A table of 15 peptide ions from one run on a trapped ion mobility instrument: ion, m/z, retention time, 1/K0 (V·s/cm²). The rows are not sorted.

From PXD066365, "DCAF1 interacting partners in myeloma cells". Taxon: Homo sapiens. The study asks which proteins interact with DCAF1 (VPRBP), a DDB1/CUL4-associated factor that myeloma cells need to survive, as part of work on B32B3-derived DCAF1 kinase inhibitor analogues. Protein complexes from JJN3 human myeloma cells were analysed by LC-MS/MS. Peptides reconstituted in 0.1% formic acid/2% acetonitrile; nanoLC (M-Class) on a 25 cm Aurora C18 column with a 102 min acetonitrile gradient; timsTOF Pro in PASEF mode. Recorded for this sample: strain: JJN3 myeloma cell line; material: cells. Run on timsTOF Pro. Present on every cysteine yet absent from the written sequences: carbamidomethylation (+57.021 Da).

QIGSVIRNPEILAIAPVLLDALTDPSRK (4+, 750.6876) RT 113.0 min; 1/K0 = 1.019
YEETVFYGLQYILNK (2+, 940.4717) RT 108.5 min; 1/K0 = 1.133
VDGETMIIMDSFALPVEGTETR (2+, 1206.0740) RT 108.9 min; 1/K0 = 1.269
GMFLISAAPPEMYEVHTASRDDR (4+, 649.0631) RT 89.2 min; 1/K0 = 0.896
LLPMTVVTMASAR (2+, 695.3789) RT 90.5 min; 1/K0 = 0.958
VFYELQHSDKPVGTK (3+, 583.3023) RT 47.3 min; 1/K0 = 0.838
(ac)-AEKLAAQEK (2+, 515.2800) RT 34.8 min; 1/K0 = 0.836
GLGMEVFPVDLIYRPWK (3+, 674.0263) RT 109.0 min; 1/K0 = 0.907
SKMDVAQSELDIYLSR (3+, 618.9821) RT 84.7 min; 1/K0 = 0.834
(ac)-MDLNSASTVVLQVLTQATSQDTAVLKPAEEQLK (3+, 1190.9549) RT 118.9 min; 1/K0 = 1.260
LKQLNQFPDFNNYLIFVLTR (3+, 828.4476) RT 112.3 min; 1/K0 = 0.968
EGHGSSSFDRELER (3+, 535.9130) RT 36.6 min; 1/K0 = 0.798
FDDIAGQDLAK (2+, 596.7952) RT 59.2 min; 1/K0 = 0.901
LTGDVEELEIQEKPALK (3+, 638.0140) RT 72.3 min; 1/K0 = 0.884
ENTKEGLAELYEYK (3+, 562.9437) RT 67.1 min; 1/K0 = 0.821